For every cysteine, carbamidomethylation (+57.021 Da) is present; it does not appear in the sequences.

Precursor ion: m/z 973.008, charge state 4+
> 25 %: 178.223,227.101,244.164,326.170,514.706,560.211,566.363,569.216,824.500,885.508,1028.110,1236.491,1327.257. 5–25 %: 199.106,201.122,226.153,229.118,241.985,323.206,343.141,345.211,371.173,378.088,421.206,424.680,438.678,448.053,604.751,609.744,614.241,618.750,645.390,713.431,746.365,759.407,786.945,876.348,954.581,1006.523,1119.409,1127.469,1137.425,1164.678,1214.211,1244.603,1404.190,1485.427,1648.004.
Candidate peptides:
1) CGCKPCICTVPEVSSVFIFPPKPKDVLTITLTPK, probability 90%
Modified residues: only the fixed ones; Theoretical neutral mass: 3888.0062 Da; Bonds covered: 11 of 33; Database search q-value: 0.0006; Measured neutral mass: 3888.003 Da; Peptide ends: one end was not made by the enzyme; Stretches of unproven order: C1-C3, K4-I7, C8-T9, P11-E12, S14-V16, I18-F19, P20-L31, P33-K34
Labelled peaks:
y2+ 244.16
y3+ 345.21
y15+ 1648.00
y15++ 824.50
y17++ 954.58
y18++ 1028.11
y21++ 1164.68
y22++ 1214.21
y24++ 1327.26
b3+ 378.09
b7+ 876.35
b7++ 438.68
b9+ 1137.43
b9++ 569.22
b10+ 1236.49
b10++ 618.75
y2-H2O+ 226.15
b9-H2O+ 1119.41
b9-H2O++ 560.21
b10-H2O++ 609.74
internal-TP 199.11
internal-TV 201.12
internal-PE 227.10
internal-EV 229.12
internal-PPK 323.21
internal-VPE 326.17
internal-PCI 371.17
internal-SSVF 421.21

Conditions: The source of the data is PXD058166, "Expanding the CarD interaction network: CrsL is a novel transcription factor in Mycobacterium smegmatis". This one is from Mycolicibacterium smegmatis. Sample details: material: cells; genotype: ApeB-FLAG; treatment: anhydrotetracycline induction; dose: 10 ng/mL anhydrotetracycline; time: stationary phase (24 h); medium: Middlebrook 7H9 with 0.2% glycerol and 0.05% Tween 80; extract: anti-FLAG immunoprecipitation eluate. Protease: trypsin. Note that the data were acquired on Orbitrap Fusion Lumos with HCD fragmentation.